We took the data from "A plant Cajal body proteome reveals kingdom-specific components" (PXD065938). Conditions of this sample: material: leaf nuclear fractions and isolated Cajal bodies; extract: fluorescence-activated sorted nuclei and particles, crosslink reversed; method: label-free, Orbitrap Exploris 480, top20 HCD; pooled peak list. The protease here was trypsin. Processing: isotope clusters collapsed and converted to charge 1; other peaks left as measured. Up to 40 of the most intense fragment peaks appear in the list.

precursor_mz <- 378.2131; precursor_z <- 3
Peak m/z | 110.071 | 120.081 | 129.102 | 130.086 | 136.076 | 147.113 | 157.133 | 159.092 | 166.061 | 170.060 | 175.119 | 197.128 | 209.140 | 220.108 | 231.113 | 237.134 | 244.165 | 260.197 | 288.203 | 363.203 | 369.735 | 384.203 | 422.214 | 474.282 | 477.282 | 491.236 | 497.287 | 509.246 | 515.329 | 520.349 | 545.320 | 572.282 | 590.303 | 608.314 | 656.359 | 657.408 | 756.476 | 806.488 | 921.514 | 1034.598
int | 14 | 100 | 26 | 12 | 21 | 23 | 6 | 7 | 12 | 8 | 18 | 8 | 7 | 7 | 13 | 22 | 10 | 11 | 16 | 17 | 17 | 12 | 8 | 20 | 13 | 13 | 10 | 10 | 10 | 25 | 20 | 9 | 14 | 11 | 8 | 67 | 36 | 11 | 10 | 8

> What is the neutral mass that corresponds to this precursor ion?
In daltons, 1131.617, from (m/z − 1.00728) × 3.

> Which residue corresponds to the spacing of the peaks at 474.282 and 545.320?
Subtraction gives 71.038, which matches the residue mass of alanine (A) (71.037).

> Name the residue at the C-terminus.
Arginine (R).

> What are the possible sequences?
KAYPQAWIR
Conf.: 99%
Also possible: none close

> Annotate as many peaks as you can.
136.076 -> Imm-Y, 159.092 -> Imm-W, 175.119 -> y1, 288.203 -> y2, 363.203 -> b3, 474.282 -> y3, 545.320 -> y4

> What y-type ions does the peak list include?
y1, y2, y3 and y4.